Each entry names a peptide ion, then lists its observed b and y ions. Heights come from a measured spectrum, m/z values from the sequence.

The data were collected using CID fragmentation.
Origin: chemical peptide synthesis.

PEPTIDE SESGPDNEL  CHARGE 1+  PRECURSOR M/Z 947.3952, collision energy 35
573.215 8 b(6)
587.267 27 y(5)
644.289 34 y(6)
687.258 12 b(7)
731.321 100 y(7)
816.301 67 b(8)

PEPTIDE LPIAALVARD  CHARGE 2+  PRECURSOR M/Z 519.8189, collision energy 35
211.144 17 b(2)
290.146 6 y(2)
324.228 10 b(3)
358.208 1 y(7)^2
361.183 21 y(3)
395.265 14 b(4)
414.751 9 y(8)^2
453.300 94 b(9)^2
460.251 41 y(4)
463.277 100 y(9)^2
466.302 26 b(5)
573.336 39 y(5)
579.386 22 b(6)
644.373 46 y(6)
678.455 13 b(7)
715.410 52 y(7)
749.492 4 b(8)
828.494 33 y(8)
925.547 5 y(9)

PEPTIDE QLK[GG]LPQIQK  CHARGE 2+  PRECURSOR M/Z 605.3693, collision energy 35
388.255 1 y(3)
484.288 1 b(3)
484.798 3 y(7)^2
516.314 2 y(4)
532.317 2 b(8)^2
541.340 3 y(8)^2
597.372 100 b(4)
613.367 13 y(5)
726.451 5 y(6)
935.567 1 b(7)
968.589 2 y(7)
1063.626 1 b(8)

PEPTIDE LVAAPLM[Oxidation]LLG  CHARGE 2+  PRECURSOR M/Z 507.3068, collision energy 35
213.160 7 b(2)
284.197 20 b(3)
355.234 73 b(4)
449.243 33 y(4)
452.287 27 b(5)
565.371 7 b(6)
659.380 100 y(6)
712.406 13 b(7)
730.417 20 y(7)
801.454 13 y(8)
825.490 53 b(8)
900.522 13 y(9)